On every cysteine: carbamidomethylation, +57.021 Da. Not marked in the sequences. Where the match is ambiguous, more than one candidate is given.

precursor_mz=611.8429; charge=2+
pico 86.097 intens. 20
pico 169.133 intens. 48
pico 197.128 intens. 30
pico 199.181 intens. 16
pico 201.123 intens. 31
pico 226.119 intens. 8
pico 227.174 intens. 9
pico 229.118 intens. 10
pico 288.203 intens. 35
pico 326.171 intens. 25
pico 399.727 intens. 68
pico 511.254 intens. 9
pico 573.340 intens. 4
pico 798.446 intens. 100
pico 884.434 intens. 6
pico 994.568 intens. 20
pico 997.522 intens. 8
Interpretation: DLPVPQVADLR
Confidence: confident, 99%
Next best: none close
Theoretical neutral mass: 1221.6717 Da; Precursor error: -0.4 ppm; Intensity explained: 91%; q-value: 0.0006; Residues whose order the peaks leave open: D1-L2, P5-Q6, V7-D9, L10-R11
Peak assignments:
pico 86.097 intens. 20 "Imm-L/I"
pico 169.133 intens. 48 "internal PV-CO"
pico 197.128 intens. 30 "internal PV"
pico 199.181 intens. 16 "unknown"
pico 201.123 intens. 31 "a(2)"
pico 226.119 intens. 8 "internal PQ"
pico 227.174 intens. 9 "unknown"
pico 229.118 intens. 10 "b(2)"
pico 288.203 intens. 35 "y(2)"
pico 326.171 intens. 25 "b(3)"
pico 399.727 intens. 68 "y(7)++"
pico 511.254 intens. 9 "internal PQVAD"
pico 573.340 intens. 4 "y(5)"
pico 798.446 intens. 100 "y(7)"
pico 884.434 intens. 6 "unknown"
pico 994.568 intens. 20 "y(9)"
pico 997.522 intens. 8 "unknown"

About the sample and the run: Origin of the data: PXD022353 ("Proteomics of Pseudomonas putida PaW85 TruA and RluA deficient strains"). organism=Pseudomonas putida KT2440. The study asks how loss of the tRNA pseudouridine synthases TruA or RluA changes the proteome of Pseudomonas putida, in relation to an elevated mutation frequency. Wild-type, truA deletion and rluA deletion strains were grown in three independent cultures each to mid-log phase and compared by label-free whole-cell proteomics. Experimental condition: strain: PaW85 (KT2440 isogenic); material: whole cells; genotype: truA deletion; medium: M9 glucose + casamino acids; time: mid-log phase. Proteins were subjected to digestion with trypsin. Note that the instrument was LTQ Orbitrap XL.